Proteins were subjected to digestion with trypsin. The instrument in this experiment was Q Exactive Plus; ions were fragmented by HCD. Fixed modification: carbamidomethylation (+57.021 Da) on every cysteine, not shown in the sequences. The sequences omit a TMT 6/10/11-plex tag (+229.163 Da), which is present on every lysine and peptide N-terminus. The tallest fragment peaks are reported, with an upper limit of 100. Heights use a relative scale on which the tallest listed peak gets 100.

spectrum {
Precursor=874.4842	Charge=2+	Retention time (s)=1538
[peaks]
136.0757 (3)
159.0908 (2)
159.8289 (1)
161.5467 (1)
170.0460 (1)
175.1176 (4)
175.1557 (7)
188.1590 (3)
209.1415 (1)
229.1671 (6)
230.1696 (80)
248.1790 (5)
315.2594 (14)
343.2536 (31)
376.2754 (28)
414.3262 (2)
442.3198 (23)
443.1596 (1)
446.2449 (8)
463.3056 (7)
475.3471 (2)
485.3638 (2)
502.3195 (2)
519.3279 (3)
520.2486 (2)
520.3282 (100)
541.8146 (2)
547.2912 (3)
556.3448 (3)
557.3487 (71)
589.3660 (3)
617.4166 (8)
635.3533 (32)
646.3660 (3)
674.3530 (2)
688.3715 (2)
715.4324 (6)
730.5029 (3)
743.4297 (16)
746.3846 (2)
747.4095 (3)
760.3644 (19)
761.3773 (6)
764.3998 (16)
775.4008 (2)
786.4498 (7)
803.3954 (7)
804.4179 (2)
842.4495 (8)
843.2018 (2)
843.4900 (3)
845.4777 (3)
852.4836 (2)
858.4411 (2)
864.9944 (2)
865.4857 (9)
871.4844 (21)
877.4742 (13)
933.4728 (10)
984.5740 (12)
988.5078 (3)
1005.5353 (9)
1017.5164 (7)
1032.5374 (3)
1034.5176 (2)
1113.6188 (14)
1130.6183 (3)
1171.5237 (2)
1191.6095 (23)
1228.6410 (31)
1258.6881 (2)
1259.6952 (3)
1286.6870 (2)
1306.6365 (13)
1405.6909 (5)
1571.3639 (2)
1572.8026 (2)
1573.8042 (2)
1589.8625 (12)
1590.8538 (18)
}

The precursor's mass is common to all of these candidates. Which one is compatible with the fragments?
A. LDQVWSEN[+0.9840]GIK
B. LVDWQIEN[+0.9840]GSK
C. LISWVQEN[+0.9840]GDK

Answer: B
Matches (b and y ions) = 5 for A, 18 for B and 3 for C.

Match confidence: 99%
What each peak is: [(159.09, "imm(W)"), (230.17, "cleaved tag"), (315.26, "a1"), (343.25, "b1"), (376.28, "y1"), (414.33, "a2"), (442.32, "b2"), (463.31, "y2"), (502.32, "y3-18"), (520.33, "y3"), (557.35, "b3"), (635.35, "y4"), (715.43, "a4"), (743.43, "b4"), (746.38, "y5-18"), (764.40, "y5"), (843.49, "a5"), (865.49, "prec-18^2"), (871.48, "b5"), (877.47, "y6"), (984.57, "b6"), (988.51, "y7-17"), (1005.54, "y7"), (1113.62, "b7"), (1191.61, "y8"), (1228.64, "b8"), (1306.64, "y9"), (1405.69, "y10")]